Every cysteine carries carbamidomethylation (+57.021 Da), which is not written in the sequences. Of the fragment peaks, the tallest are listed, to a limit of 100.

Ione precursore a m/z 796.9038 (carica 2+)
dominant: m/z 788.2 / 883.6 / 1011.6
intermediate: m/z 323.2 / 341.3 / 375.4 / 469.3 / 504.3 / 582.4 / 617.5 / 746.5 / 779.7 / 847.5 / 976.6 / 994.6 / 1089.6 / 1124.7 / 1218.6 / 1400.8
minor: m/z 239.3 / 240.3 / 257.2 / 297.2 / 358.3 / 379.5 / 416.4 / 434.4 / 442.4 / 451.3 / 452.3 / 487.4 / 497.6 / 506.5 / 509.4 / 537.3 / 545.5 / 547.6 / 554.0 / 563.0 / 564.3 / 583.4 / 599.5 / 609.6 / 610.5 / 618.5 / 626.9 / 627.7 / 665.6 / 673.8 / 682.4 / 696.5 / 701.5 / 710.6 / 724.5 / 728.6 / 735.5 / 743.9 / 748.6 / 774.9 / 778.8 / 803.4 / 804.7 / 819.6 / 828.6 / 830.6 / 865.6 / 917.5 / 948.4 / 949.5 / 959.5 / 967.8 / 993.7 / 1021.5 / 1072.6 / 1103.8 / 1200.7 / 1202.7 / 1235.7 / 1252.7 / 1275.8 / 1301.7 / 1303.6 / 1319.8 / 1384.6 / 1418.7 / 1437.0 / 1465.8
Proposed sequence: (pyro)-QTQQLQHELETVR (99%)
Error: -1.5 ppm | Explained intensity: 84% | Protein match: Vesicle-associated protein 2-1 (PVA21, Q9LVU1) | Residues: 169-181 | Species: Arabidopsis thaliana | Residues the ladder does not order: Q1-Q3
Fragment assignments:
m/z 257.2: y2-NH3
m/z 323.2: b3-H2O
m/z 341.3: b3
m/z 358.3: y3-NH3
m/z 375.4: y3
m/z 451.3: b4-H2O
m/z 469.3: b4
m/z 504.3: y4
m/z 554.0: y9-H2O++
m/z 563.0: y9++
m/z 564.3: b5-H2O
m/z 582.4: b5
m/z 583.4: b5 M+1
m/z 617.5: y5
m/z 618.5: y5 M+1
m/z 626.9: y10++
m/z 728.6: y6-H2O
m/z 746.5: y6
m/z 788.2: p-H2O++
m/z 819.6: a7
m/z 847.5: b7
m/z 865.6: y7-H2O
m/z 883.6: y7
m/z 959.5: b8-NH3
m/z 976.6: b8
m/z 993.7: y8-H2O
m/z 994.6: y8-NH3
m/z 1011.6: y8
m/z 1089.6: b9
m/z 1124.7: y9
m/z 1200.7: b10-H2O
m/z 1218.6: b10
m/z 1235.7: y10-NH3
m/z 1252.7: y10
m/z 1301.7: b11-H2O
m/z 1319.8: b11
m/z 1400.8: b12-H2O
m/z 1418.7: b12

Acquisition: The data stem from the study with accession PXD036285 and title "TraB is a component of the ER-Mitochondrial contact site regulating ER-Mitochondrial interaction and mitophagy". The origin of the sample is Arabidopsis thaliana. Experimental condition: material: cell suspension culture; strain: PSB-D. The proteins underwent trypsin digestion. MS used: LTQ Orbitrap Velos. The fragment scans are low resolution (about ±0.5 m/z).